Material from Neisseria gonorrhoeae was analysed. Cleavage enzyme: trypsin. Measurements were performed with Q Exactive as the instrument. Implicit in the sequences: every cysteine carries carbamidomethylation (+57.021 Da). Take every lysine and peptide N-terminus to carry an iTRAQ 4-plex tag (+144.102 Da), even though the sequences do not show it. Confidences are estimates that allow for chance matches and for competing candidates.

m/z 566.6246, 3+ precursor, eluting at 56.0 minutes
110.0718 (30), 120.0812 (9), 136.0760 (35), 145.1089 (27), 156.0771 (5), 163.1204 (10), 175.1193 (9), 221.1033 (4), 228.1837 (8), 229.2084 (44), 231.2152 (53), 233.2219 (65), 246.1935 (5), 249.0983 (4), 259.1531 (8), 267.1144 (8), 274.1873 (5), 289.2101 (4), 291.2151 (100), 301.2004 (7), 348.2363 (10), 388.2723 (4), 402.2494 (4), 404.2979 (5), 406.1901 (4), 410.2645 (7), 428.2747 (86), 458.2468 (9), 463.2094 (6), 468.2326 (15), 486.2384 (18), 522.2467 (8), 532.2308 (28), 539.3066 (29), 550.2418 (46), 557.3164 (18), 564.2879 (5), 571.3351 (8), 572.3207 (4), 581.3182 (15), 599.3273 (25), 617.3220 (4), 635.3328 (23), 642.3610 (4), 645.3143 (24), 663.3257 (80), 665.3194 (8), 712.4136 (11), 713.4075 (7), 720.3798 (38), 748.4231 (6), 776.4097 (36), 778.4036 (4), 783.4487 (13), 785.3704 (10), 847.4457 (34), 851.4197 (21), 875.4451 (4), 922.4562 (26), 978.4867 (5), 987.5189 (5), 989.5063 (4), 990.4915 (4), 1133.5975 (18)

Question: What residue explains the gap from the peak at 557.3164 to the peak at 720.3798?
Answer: gap=163.0634; residue=tyrosine (Y); residue mass=163.0633

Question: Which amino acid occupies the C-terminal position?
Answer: K = lysine.

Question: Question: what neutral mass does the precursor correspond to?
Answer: 1696.852 Da, where the mass equals 3 times (m/z − 1.00728).

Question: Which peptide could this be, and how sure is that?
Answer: NM[Oxidation]GSLIAMYEHK (confidence 99%)

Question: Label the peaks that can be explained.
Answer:
m/z 110.0718: H immonium
m/z 136.0760: Y immonium
m/z 145.1089: intact tag
m/z 259.1531: b1+
m/z 274.1873: y1-NH3+
m/z 291.2151: y1+
m/z 406.1901: b2+
m/z 410.2645: y2-H2O+
m/z 428.2747: y2+
m/z 463.2094: b3+
m/z 522.2467: a4+
m/z 532.2308: b4-H2O+
m/z 539.3066: y3-H2O+
m/z 550.2418: b4+
m/z 557.3164: y3+
m/z 599.3273: b5-CH4SO+
m/z 635.3328: a5+
m/z 645.3143: b5-H2O+
m/z 663.3257: b5+
m/z 712.4136: b6-CH4SO+
m/z 720.3798: y4+
m/z 776.4097: b6+
m/z 783.4487: b7-CH4SO+
m/z 847.4457: b7+
m/z 851.4197: y5+
m/z 922.4562: y6+
m/z 978.4867: b8+